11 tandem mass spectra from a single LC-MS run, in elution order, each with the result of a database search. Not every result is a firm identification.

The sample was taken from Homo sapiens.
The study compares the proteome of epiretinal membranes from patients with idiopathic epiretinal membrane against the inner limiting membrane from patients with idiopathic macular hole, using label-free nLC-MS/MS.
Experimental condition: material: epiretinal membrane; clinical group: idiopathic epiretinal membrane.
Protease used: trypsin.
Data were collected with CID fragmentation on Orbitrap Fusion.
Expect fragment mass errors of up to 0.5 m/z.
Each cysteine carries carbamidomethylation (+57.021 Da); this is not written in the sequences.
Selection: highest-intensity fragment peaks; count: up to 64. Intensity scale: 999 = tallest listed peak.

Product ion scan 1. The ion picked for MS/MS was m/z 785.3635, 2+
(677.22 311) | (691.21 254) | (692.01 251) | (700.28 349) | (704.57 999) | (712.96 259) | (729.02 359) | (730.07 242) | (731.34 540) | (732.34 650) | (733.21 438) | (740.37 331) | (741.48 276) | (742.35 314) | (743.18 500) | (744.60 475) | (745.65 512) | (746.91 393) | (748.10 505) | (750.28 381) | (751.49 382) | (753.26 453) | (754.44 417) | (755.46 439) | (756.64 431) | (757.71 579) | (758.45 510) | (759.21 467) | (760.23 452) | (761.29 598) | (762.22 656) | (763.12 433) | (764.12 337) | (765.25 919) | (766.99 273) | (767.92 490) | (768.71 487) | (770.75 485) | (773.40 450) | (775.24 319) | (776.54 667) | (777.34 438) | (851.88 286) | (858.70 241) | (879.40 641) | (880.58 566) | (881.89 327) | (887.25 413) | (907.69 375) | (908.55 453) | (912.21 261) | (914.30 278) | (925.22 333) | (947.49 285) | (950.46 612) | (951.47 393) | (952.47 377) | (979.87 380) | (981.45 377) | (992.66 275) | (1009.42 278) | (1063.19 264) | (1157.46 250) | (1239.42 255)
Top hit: CAVCEAPAQAVAVHS
Chance of being right: 0.50
Observed mass: 1568.712 Da
Peak annotations: 691.21 [b6] | 776.54 [parent-H2O(2+)] | 879.40 [y9] | 950.46 [y10] | 951.47 [y10+i] | 1157.46 [b11] | 1239.42 [y12]

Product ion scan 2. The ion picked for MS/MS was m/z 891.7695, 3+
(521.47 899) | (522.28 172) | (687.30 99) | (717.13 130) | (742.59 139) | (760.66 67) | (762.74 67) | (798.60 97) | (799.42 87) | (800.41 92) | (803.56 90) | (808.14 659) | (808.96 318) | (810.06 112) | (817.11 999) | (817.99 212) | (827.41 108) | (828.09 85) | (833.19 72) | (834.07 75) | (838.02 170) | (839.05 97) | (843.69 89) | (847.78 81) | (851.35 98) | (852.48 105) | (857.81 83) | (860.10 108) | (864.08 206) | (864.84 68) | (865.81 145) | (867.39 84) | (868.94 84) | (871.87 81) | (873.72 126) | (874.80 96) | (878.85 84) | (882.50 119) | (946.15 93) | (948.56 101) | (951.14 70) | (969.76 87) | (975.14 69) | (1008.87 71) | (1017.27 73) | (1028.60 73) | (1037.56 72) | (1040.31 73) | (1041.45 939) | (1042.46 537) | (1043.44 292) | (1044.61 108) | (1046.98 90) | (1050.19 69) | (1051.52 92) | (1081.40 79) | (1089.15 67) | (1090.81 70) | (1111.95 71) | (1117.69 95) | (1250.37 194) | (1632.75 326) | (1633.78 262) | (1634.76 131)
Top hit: EAPAQAVAVHSQDQSIPPCPQTWR
Chance of being right: 0.80
Observed mass: 2672.287 Da
Peak annotations: 521.47 [y8(2+)] | 687.30 [y5] | 717.13 [b14(2+)] | 760.66 [b15(2+)] | 808.14 [b16-H2O(2+)] | 817.11 [b16(2+)] | 865.81 [b17(2+)] | 1041.45 [y8] | 1089.15 [y19(2+)] | 1250.37 [b23(2+)] | 1632.75 [b16] | 1633.78 [b16+i]

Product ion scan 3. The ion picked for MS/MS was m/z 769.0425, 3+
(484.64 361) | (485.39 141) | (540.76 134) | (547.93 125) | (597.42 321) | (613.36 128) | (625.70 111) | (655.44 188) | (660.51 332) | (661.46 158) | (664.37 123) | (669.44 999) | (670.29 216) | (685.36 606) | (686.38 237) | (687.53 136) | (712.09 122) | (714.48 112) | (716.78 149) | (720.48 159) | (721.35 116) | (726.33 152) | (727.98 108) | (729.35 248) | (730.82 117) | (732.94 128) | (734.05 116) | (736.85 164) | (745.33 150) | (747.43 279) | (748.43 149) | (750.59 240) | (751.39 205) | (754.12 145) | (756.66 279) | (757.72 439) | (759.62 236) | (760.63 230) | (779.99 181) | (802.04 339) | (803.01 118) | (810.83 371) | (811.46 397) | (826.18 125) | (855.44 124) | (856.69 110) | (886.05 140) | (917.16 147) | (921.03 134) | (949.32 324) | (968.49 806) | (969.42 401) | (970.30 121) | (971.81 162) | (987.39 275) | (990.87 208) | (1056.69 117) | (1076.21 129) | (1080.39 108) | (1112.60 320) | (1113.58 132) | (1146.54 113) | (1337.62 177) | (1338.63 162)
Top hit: GPP[Oxidation]GDHGLP[Oxidation]GYLGSP[Oxidation]GIP[Oxidation]GVDGPK
Chance of being right: 0.35
Observed mass: 2304.106 Da
Peak annotations: 540.76 [b11(2+)] | 597.42 [b12(2+)] | 613.36 [y13(2+)] | 625.70 [b13(2+)] | 660.51 [b14-H2O(2+)] | 669.44 [b14(2+)] | 685.36 [y7] | 686.38 [y7+i] | 726.33 [b15(2+)] | 729.35 [b8-H2O] | 747.43 [b8] | 748.43 [b8+i] | 779.99 [y16(2+)] | 802.04 [b17-H2O(2+)] | 810.83 [b17(2+)] | 855.44 [y9] | 968.49 [y10] | 969.42 [y10+i] | 990.87 [y20(2+)] | 1076.21 [y22(2+)] | 1080.39 [b11 or b23(2+)] | 1112.60 [y12] | 1113.58 [y12+i] | 1337.62 [b14] | 1338.63 [b14+i]

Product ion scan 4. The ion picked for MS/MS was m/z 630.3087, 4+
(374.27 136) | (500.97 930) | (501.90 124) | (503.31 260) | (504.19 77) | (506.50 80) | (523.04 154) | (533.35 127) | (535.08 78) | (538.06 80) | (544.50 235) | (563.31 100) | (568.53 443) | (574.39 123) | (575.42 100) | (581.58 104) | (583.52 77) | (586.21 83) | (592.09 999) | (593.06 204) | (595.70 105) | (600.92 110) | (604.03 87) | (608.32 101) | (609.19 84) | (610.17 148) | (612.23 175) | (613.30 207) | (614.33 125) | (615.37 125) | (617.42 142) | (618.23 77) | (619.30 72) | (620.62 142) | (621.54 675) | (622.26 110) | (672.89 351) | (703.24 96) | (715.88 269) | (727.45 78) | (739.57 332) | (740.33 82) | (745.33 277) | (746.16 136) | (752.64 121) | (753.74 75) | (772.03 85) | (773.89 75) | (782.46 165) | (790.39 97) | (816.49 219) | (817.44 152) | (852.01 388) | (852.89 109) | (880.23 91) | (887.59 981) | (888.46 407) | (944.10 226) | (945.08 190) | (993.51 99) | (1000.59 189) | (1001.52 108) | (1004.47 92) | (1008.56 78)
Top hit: SWAEDEKQ[Deamidated]KAETVQAALEEAQR
Chance of being right: 0.75
Observed mass: 2517.206 Da
Peak annotations: 374.27 [y3] | 503.31 [y4] | 504.19 [y4+i] | 568.53 [b15(3+)] | 592.09 [b16(3+)] | 608.32 [y11(2+)] | 672.89 [y12(2+) or b18(3+)] | 727.45 [y6-H2O] | 739.57 [b20(3+)] | 745.33 [y6] | 746.16 [y6+i] | 752.64 [b13(2+)] | 816.49 [y7 or b14(2+)] | 852.01 [b15(2+)] | 887.59 [y8 or b16(2+)] | 944.10 [b17(2+)] | 1008.56 [b18(2+)]

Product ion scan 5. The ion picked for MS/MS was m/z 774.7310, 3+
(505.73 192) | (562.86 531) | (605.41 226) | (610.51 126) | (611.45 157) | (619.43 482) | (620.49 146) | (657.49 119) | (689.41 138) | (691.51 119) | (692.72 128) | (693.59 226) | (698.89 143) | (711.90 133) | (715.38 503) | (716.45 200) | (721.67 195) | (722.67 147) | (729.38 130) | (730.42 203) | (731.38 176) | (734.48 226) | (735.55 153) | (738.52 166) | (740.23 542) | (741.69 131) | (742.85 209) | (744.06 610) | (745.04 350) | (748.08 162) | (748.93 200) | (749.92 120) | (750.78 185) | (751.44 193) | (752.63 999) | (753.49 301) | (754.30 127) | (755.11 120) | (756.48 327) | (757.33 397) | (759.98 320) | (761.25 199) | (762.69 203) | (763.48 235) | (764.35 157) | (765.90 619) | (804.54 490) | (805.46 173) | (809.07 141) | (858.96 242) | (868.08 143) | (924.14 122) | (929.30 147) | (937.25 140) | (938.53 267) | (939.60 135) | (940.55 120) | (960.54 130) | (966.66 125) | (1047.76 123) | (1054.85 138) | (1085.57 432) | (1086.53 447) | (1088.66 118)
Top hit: RIDQSN[Deamidated]SHANIFYSVLTIDK
Chance of being right: 0.55
Other candidates: RIDQ[Deamidated]SNSHANIFYSVLTIDK (prob. 0.05)
Positional isomers that this scan does not fully resolve.
Observed mass: 2321.171 Da
Peak annotations (top candidate): 562.86 [b10(2+)] | 619.43 [b11(2+)] | 692.72 [y12(2+) or b12(2+)] | 715.38 [b6] | 716.45 [b6+i] | 761.25 [y13(2+)] | 804.54 [y14(2+)] | 924.14 [b16(2+)] | 938.53 [y8] | 939.60 [y8+i] | 1085.57 [y9] | 1088.66 [b19(2+)]

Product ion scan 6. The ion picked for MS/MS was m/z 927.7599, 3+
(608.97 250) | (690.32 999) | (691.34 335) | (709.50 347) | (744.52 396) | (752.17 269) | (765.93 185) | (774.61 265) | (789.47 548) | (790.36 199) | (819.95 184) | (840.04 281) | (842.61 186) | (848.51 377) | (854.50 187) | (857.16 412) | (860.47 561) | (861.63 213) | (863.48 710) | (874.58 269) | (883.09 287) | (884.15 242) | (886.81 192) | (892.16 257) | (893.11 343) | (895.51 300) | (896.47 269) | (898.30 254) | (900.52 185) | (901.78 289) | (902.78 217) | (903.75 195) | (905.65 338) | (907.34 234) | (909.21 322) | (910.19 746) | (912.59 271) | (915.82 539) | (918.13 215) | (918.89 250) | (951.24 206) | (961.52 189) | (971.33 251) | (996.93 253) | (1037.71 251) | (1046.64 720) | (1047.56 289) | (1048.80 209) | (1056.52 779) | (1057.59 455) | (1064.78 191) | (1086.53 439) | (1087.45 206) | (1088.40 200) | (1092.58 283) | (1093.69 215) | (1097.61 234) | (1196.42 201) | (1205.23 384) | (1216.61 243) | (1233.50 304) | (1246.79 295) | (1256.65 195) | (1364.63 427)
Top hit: QIIDEEETQFMSNCPVAVTESTPR
Chance of being right: 0.90
PTMs: only the fixed ones; Molecular formula: C116H185N31O44S2; Observed mass: 2780.258 Da; Termini: one end was not made by the enzyme; Residues the ladder does not order: Q1-T8, S12-N13, P15-V16, T19-S21, T22-R24
Peak annotations: 608.97 [y11(2+)] | 690.32 [y6] | 691.34 [y6+i] | 709.50 [y13(2+)] | 789.47 [y7] | 790.36 [y7+i] | 848.51 [y15(2+)] | 854.50 [b14-H2O(2+)] | 860.47 [y8] | 861.63 [y8+i] | 863.48 [b14(2+)] | 912.59 [y16(2+)] | 961.52 [b16(2+)] | 996.93 [b17(2+)] | 1046.64 [b18(2+)] | 1056.52 [y10] | 1057.59 [y10+i] | 1086.53 [b9] | 1087.45 [b9+i] | 1205.23 [b21(2+)] | 1216.61 [y11] | 1233.50 [b10] | 1246.79 [b22-H2O(2+)] | 1364.63 [b11]

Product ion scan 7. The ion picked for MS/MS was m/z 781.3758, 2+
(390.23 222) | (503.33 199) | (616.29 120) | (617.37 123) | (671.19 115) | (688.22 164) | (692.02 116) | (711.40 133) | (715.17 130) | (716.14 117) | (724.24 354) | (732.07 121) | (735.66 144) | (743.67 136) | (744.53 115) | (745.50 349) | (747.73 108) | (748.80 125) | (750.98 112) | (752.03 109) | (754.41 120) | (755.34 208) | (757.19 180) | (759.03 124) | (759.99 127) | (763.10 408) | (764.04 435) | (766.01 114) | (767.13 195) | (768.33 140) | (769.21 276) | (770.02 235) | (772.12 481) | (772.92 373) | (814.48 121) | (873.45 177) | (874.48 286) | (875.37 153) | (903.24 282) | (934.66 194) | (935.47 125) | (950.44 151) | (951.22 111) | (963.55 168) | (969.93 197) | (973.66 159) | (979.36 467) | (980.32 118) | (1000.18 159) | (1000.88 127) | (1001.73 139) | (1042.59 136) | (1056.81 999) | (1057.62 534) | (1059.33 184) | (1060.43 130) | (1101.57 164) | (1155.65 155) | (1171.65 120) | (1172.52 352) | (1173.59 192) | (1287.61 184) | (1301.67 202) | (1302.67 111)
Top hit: MEAENLEQ[Deamidated]LIDQK
Chance of being right: 0.85
Other candidates: MEAEN[Deamidated]LEQLIDQK (prob. 0.10)
Positional isomers that this scan does not fully resolve.
PTMs: deamidation on Q8; Molecular formula: C65H108N16O26S; Observed mass: 1560.737 Da; Residues the ladder does not order: M1-E2, A3-E4, N5-L6, Q8-L9, Q12-K13
Peak annotations (top candidate): 390.23 [y3] | 503.33 [y4] | 616.29 [y5 or y10(2+)] | 745.50 [y6] | 772.12 [parent-H2O(2+)] | 874.48 [y7] | 875.37 [y7+i] | 1101.57 [y9] | 1172.52 [b10] | 1173.59 [b10+i] | 1287.61 [b11] | 1301.67 [y11] | 1302.67 [y11+i]

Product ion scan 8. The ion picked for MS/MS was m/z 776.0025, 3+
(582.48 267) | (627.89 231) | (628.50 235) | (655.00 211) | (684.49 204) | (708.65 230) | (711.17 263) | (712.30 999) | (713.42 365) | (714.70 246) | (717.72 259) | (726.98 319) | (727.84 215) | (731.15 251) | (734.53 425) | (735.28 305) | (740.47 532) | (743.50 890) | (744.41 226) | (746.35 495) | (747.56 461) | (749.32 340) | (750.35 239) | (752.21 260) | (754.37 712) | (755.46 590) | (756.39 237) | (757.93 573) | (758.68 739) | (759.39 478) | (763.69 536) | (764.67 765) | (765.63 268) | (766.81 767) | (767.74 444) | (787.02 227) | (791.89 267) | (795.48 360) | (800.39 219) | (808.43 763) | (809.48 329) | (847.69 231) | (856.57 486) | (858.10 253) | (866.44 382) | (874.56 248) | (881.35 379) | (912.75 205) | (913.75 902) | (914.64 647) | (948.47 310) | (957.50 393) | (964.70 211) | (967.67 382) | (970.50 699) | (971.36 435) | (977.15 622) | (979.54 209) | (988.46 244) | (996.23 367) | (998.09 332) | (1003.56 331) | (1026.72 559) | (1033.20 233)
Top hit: STM[Oxidation]PFMFCNINNVCNFASR
Chance of being right: 0.15
Other candidates: STMPFM[Oxidation]FCNINNVCNFASR (prob. 0.10); STMP[Oxidation]FMFCNINNVCNFASR (prob. 0.10)
Positional isomers that this scan does not fully resolve.
Observed mass: 2324.986 Da
Peak annotations (top candidate): 655.00 [y11(2+)] | 711.17 [b6] | 754.37 [y6] | 787.02 [b13(2+)] | 808.43 [y13(2+)] | 996.23 [y16(2+)] | 1033.20 [b17(2+)]

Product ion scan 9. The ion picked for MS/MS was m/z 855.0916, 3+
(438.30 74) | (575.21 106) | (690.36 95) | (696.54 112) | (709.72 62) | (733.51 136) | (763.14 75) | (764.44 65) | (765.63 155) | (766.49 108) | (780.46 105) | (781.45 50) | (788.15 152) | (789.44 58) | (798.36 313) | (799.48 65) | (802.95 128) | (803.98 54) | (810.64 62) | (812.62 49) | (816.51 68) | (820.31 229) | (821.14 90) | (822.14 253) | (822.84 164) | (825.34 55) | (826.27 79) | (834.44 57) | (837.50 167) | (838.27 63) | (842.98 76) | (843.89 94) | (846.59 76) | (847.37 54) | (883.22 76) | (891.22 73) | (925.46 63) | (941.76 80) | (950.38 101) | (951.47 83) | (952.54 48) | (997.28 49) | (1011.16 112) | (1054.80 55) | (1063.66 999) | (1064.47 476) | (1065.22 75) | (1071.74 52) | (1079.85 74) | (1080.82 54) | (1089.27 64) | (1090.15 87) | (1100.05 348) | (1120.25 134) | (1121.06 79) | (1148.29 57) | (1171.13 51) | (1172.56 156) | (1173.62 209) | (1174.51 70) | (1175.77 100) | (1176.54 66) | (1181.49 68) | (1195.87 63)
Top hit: VPQIPFGSSVHIEPYTELYHYS
Chance of being right: 0.65
Observed mass: 2562.253 Da
Peak annotations: 438.30 [b4] | 575.21 [b11(2+)] | 696.54 [b13(2+)] | 798.36 [a8] | 820.31 [b21(3+)] | 822.14 [y21(3+)] | 941.76 [b17(2+) or y16(2+)] | 1063.66 [y18(2+)] | 1120.25 [y19(2+)] | 1148.29 [b20(2+)] | 1172.56 [y9]

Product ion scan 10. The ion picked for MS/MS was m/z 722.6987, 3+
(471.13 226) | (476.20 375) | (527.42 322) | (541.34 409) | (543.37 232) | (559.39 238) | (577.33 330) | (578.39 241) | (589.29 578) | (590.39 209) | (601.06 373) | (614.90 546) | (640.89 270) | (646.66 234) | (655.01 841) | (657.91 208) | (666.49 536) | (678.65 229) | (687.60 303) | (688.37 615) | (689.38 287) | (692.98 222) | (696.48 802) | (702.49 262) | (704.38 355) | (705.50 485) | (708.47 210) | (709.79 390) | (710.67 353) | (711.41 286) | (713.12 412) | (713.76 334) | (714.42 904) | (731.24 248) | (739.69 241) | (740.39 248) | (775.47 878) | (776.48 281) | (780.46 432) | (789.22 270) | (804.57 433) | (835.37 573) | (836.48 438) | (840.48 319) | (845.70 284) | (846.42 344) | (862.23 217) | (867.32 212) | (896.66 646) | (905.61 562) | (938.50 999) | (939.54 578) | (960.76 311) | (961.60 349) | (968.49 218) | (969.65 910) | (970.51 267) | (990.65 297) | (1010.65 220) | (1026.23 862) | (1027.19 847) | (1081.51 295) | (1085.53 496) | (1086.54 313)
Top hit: IDQSN[Deamidated]SHANIFYSVLTIDK
Chance of being right: 0.70
Other candidates: IDQSNSHAN[Deamidated]IFYSVLTIDK (prob. 0.25)
Positional isomers that this scan does not fully resolve.
Observed mass: 2165.074 Da
Peak annotations (top candidate): 476.20 [y4] | 541.34 [b10(2+)] | 543.37 [y9(2+)] | 589.29 [y5] | 590.39 [y5+i] | 614.90 [b11(2+)] | 646.66 [y17(3+)] | 688.37 [y6] | 689.38 [y6+i] | 696.48 [b12(2+)] | 739.69 [b13(2+)] | 775.47 [y7] | 776.48 [y7+i] | 789.22 [b14(2+)] | 804.57 [y14(2+)] | 862.23 [y15(2+)] | 896.66 [b16(2+)] | 905.61 [y16(2+)] | 938.50 [y8] | 939.54 [y8+i] | 968.49 [b9] | 969.65 [y17(2+)] | 1010.65 [b18(2+)] | 1081.51 [b10] | 1085.53 [y9] | 1086.54 [y9+i]

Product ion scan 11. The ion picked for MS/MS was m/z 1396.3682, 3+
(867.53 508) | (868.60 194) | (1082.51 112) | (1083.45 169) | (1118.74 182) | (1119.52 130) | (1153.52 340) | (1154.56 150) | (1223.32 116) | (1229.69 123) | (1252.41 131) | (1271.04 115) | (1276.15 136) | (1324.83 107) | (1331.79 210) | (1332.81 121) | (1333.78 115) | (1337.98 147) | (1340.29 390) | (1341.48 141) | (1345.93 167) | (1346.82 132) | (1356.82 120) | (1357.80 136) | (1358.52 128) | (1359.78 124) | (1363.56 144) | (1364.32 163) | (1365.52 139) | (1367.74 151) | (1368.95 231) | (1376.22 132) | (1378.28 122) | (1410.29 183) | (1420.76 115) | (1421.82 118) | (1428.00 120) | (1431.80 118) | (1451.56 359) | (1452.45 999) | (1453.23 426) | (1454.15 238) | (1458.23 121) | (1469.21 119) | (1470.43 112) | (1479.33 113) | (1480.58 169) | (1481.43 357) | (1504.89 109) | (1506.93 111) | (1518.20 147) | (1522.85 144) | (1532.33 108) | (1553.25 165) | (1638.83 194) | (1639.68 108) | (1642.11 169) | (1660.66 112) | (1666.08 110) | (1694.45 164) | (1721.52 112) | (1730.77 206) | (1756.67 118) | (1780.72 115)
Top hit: YTLSYTAGPQGSPLSDPDVQITGNN[Deamidated]IMLVASQPALQGPER
Chance of being right: 0.35
Other candidates: YTLSYTAGPQGSPLSDPDVQITGN[Deamidated]NIMLVASQPALQGPER (prob. 0.30); YTLSYTAGPQGSPLSDPDVQ[Deamidated]ITGNNIMLVASQPALQGPER (prob. 0.15)
Positional isomers that this scan does not fully resolve.
Observed mass: 4186.083 Da
Peak annotations (top candidate): 867.53 [y8] | 868.60 [y8+i] | 1082.51 [y10 or b10] | 1153.52 [y11] | 1154.56 [y11+i] | 1223.32 [b24-H2O(2+)] | 1376.22 [y26(2+)] | 1481.43 [y28(2+)] | 1553.25 [y30(2+) or b30(2+)] | 1638.83 [b16] | 1639.68 [b16+i] | 1666.08 [y32(2+)] | 1694.45 [y33(2+)] | 1780.72 [y35(2+)]